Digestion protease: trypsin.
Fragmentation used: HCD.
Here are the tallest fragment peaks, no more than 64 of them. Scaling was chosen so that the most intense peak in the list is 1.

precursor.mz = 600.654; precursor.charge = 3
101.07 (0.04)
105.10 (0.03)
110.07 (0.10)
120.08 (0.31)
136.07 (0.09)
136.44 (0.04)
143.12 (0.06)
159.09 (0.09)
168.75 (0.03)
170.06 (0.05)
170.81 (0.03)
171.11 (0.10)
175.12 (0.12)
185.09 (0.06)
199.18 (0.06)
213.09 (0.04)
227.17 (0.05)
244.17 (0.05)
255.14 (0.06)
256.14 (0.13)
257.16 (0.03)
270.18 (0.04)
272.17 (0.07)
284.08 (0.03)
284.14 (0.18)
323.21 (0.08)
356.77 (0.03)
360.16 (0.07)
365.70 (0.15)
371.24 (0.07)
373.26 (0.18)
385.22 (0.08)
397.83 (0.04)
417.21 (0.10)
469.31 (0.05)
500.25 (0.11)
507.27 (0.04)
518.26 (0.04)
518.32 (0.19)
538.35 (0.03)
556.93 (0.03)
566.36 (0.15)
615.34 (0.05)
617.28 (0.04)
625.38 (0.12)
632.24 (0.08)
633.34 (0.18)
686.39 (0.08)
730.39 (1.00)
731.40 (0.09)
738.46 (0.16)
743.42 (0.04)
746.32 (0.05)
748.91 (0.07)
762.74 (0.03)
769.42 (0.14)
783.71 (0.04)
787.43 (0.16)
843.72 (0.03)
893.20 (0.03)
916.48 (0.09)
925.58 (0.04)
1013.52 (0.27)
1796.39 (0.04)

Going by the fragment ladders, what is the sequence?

Precursor m/z 600.654 at 3+ works out to 1798.940 Da neutral mass.

y-ion ladder, read starting at the C-terminus, from H2O plus a proton (19.018):
y1 175.12: +156.10 = R
y2 272.17: +97.05 = P
y3 371.24: +99.07 = V
y4 518.32: +147.08 = F
y5 633.34: +115.02 = D
y6 730.39: +97.05 = P
y7 916.48: +186.09 = W
y8 1013.52: +97.04 = P
From the last y ion to the intact peptide (MH+): 786.43 = a gap, left open

The b ladder begins at 1.007 (a proton) and is read from the N-terminus:
b ion 171.11: +170.10 = maybe A + V, or G + L/I; order not shown
b ion 270.18: +99.07 = V
b ion 615.34: +345.16 = a gap, left open
b ion 686.39: +71.05 = A
b ion 787.43: +101.04 = T

The steps fix [gap 170.10]V[gap 345.16]ATPWPDFVPR, where a mass stands for residues that they leave open.

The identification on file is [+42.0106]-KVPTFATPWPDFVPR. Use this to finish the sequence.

170.10: [+42.0106]-K, 170.106 by calculation
345.16: PTF, 345.169 by calculation
Its calculated mass is 1798.941 Da, and the precursor gives 1798.940.

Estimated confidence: almost certain, 99%
Fragment matches:
  175.12 y1
  272.17 y2
  371.24 y3
  518.32 y4
  633.34 y5
  730.39 y6
  365.70 y6++
  916.48 y7
  1013.52 y8
  507.27 y8++
  171.11 b1
  270.18 b2
  615.34 b5
  686.39 b6
  787.43 b7
  255.14 y2-NH3
  769.42 b7-H2O
  385.22 b7-H2O++
  143.12 a1
  185.09 PD-CO internal
  213.09 PD internal
  256.14 PW-CO internal
  284.14 PW internal
  360.16 PDF internal
  417.21 PTFA internal
  120.08 imm F
  159.09 imm W